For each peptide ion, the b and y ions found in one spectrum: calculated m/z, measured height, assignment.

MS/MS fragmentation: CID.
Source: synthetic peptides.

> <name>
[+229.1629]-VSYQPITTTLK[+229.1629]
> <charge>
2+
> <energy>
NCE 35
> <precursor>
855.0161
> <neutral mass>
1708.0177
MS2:
329.239 : 14 [b1]; 376.276 : 17 [y1]; 416.271 : 13 [b2]; 489.360 : 9 [y2]; 579.334 : 20 [b3];
590.407 : 10 [y3]; 691.455 : 13 [y4]; 707.393 : 82 [b4]; 792.503 : 22 [y5]; 804.445 : 4 [b5];
905.587 : 3 [y6]; 917.529 : 12 [b6]; 1002.640 : 100 [y7]; 1018.577 : 6 [b7]; 1119.625 : 4 [b8];
1130.698 : 14 [y8]; 1220.672 : 4 [b9]; 1293.762 : 9 [y9]; 1333.756 : 3 [b10]; 1380.794 : 24 [y10]
END

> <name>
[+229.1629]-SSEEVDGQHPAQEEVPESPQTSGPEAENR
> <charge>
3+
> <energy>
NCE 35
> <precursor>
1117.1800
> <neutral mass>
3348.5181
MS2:
489.242 : 4 [y4]; 533.277 : 3 [b3]; 599.781 : 6 [b9^2]; 636.794 : 2 [y12^2]; 648.307 : 2 [b10^2];
662.319 : 5 [b4]; 683.825 : 3 [b11^2]; 715.337 : 4 [y6]; 747.855 : 12 [b12^2]; 749.842 : 6 [y14^2];
761.388 : 3 [b5]; 772.358 : 6 [y7]; 799.376 : 2 [y15^2]; 812.376 : 13 [b13^2]; 859.390 : 6 [y8];
876.415 : 73 [b6]; 876.897 : 45 [b14^2]; 926.432 : 100 [b15^2]; 928.419 : 1 [y17^2]; 933.436 : 2 [b7];
960.438 : 24 [y9]; 974.958 : 3 [b16^2]; 1039.479 : 14 [b17^2]; 1061.495 : 14 [b8]; 1076.493 : 14 [y20^2];
1082.995 : 8 [b18^2]; 1145.023 : 2 [y21^2]; 1185.549 : 18 [y11]; 1195.551 : 3 [b20^2]; 1198.554 : 30 [b9];
1237.563 : 30 [y23^2]; 1246.075 : 3 [b21^2]; 1272.582 : 15 [y12]; 1289.591 : 3 [b22^2]; 1295.076 : 2 [y24^2];
1318.101 : 2 [b23^2]; 1344.610 : 3 [y25^2]; 1366.644 : 1 [b11]; 1401.624 : 2 [y13]; 1431.149 : 3 [b25^2];
1466.668 : 1 [b26^2]; 1498.677 : 92 [y14]; 1517.169 : 1 [y28^2]; 1531.189 : 5 [b27^2]; 1588.210 : 3 [b28^2];
1597.745 : 9 [y15]; 1726.788 : 5 [y16]; 1752.787 : 2 [b14]; 1851.856 : 5 [b15]; 1855.830 : 3 [y17]
END

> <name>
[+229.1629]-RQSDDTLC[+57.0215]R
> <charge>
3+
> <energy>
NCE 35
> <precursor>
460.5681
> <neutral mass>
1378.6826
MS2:
175.119 : 18 [y1]; 193.639 : 2 [b1^2]; 257.669 : 4 [b2^2]; 275.144 : 2 [y4^2]; 301.185 : 6 [b3^2];
332.658 : 4 [y5^2]; 335.150 : 12 [y2]; 358.698 : 82 [b4^2]; 386.271 : 6 [b1]; 390.171 : 6 [y6^2];
416.212 : 100 [b5^2]; 433.687 : 22 [y7^2]; 448.234 : 39 [y3]; 466.735 : 8 [b6^2]; 497.717 : 12 [y8^2];
514.330 : 8 [b2]; 523.277 : 20 [b7^2]; 549.281 : 53 [y4]; 601.362 : 4 [b3]; 603.293 : 31 [b8^2];
664.308 : 31 [y5]; 779.335 : 2 [y6]
END

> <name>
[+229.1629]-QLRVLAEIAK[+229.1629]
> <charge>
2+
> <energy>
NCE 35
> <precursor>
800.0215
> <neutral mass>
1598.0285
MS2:
358.229 : 18 [b1]; 376.276 : 85 [y1]; 447.313 : 50 [y2]; 455.805 : 9 [b6^2]; 471.313 : 100 [b2];
520.327 : 6 [b7^2]; 560.397 : 85 [y3]; 564.869 : 12 [y8^2]; 576.869 : 14 [b8^2]; 612.387 : 12 [b9^2];
621.411 : 8 [y9^2]; 627.414 : 27 [b3]; 689.440 : 17 [y4]; 726.482 : 12 [b4]; 760.477 : 36 [y5];
839.566 : 15 [b5]; 873.561 : 23 [y6]; 910.604 : 18 [b6]; 972.629 : 36 [y7]; 1039.646 : 74 [b7];
1128.730 : 6 [y8]; 1152.730 : 33 [b8]; 1223.767 : 55 [b9]; 1241.814 : 29 [y9]
END

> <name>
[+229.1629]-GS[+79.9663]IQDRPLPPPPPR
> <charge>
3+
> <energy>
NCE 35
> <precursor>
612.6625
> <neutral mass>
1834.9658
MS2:
175.119 : 2 [y1]; 272.172 : 5 [y2]; 330.695 : 4 [y6^2]; 435.763 : 2 [y8^2]; 454.190 : 4 [b2];
466.277 : 2 [y4]; 483.734 : 17 [b6^2]; 513.814 : 16 [y9^2]; 532.260 : 3 [b7^2]; 563.330 : 18 [y5];
567.274 : 3 [b3]; 571.327 : 8 [y10^2]; 588.802 : 100 [b8^2]; 635.357 : 4 [y11^2]; 637.329 : 3 [b9^2];
660.383 : 11 [y6]; 685.855 : 4 [b10^2]; 691.899 : 15 [y12^2]; 695.333 : 3 [b4]; 734.382 : 9 [b11^2];
775.398 : 2 [y13^2]; 782.908 : 3 [b12^2]; 810.360 : 6 [b5]; 831.434 : 4 [b13^2]; 870.520 : 15 [y8]
END

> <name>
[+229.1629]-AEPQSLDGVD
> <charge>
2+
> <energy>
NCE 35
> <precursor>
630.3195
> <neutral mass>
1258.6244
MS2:
405.162 : 40 [y4]; 430.250 : 40 [b2]; 605.278 : 60 [y6]; 655.361 : 40 [b4]; 742.393 : 40 [b5];
830.389 : 40 [y8]; 855.477 : 100 [b6]; 970.504 : 40 [b7]; 1027.526 : 60 [b8]
END

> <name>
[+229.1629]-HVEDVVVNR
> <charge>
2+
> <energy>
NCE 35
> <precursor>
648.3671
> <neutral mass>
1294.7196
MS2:
289.162 : 2 [y2]; 355.687 : 8 [b4^2]; 367.229 : 24 [b1]; 388.230 : 4 [y3]; 405.221 : 9 [b5^2];
454.756 : 5 [b6^2]; 465.256 : 1 [y8^2]; 466.298 : 15 [b2]; 487.299 : 6 [y4]; 561.311 : 3 [b8^2];
586.367 : 98 [y5]; 595.340 : 16 [b3]; 701.394 : 18 [y6]; 710.367 : 100 [b4]; 809.435 : 17 [b5];
830.437 : 26 [y7]; 908.504 : 26 [b6]; 929.505 : 47 [y8]; 1007.572 : 14 [b7]; 1121.615 : 17 [b8]
END

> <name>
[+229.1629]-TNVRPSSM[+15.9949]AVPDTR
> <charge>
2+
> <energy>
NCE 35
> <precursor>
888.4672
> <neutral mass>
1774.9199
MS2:
276.167 : 73 [y2]; 700.430 : 9 [b4]; 1288.688 : 9 [b10]; 1500.768 : 100 [b12]
END

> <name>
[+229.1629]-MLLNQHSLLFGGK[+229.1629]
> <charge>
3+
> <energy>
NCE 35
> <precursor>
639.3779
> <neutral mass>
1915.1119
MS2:
361.211 : 1 [b1]; 376.276 : 10 [y1]; 432.281 : 1 [y6^2]; 433.297 : 33 [y2]; 474.295 : 6 [b2];
475.797 : 4 [y7^2]; 483.773 : 44 [b6^2]; 490.319 : 100 [y3]; 527.289 : 77 [b7^2]; 544.327 : 5 [y8^2];
583.831 : 89 [b8^2]; 587.379 : 5 [b3]; 608.356 : 1 [y9^2]; 701.422 : 12 [b4]; 713.908 : 76 [b10^2];
742.418 : 34 [b11^2]; 750.471 : 55 [y5]; 770.929 : 7 [b12^2]; 778.462 : 1 [y12^2]; 829.480 : 31 [b5];
863.555 : 21 [y6]; 950.587 : 18 [y7]; 966.539 : 4 [b6]
END